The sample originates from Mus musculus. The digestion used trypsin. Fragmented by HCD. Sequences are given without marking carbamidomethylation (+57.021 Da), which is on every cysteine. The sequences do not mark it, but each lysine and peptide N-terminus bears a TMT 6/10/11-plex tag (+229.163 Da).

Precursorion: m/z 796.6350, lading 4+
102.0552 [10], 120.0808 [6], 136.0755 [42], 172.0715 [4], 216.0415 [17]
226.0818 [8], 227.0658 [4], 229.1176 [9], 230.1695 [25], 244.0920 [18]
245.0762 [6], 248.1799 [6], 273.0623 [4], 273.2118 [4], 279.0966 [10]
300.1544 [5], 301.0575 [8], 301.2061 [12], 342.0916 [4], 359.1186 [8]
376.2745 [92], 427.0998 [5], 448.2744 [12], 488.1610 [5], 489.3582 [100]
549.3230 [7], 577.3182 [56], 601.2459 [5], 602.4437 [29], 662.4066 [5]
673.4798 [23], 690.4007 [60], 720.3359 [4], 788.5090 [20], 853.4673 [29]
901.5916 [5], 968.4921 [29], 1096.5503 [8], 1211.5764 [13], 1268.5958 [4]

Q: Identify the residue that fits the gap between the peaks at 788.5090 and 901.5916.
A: The observed gap, 113.0826, agrees with the residue mass of leucine or isoleucine (L/I), 113.0841.

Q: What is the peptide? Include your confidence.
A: AFELYDQDGNGY[Phospho]IDENELDALLK
Probability correct: 0.99

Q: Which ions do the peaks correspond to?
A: 102.0552 imm E | 120.0808 imm F | 136.0755 imm Y | 172.0715 internal-GN | 216.0415 imm Y(ph) | 227.0658 internal-DE-H2O | 229.1176 internal-ID | 230.1695 tag ion | 244.0920 internal-DQ | 245.0762 internal-DE | 273.0623 internal-GY[Phospho]-CO | 273.2118 a1+ | 279.0966 internal-YD | 300.1544 internal-LDA | 301.0575 internal-GY[Phospho] | 301.2061 b1+ | 359.1186 internal-DQD | 376.2745 y1+ | 448.2744 b2+ | 488.1610 internal-DENE | 489.3582 y2+ | 549.3230 a3+ | 577.3182 b3+ | 602.4437 y3+ | 662.4066 a4+ | 673.4798 y4+ | 690.4007 b4+ | 788.5090 y5+ | 853.4673 b5+ | 901.5916 y6+ | 968.4921 b6+ | 1096.5503 b7+ | 1211.5764 b8+ | 1268.5958 b9+

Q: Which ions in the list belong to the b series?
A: b1, b2, b3, b4, b5, b6, b7, b8 and b9.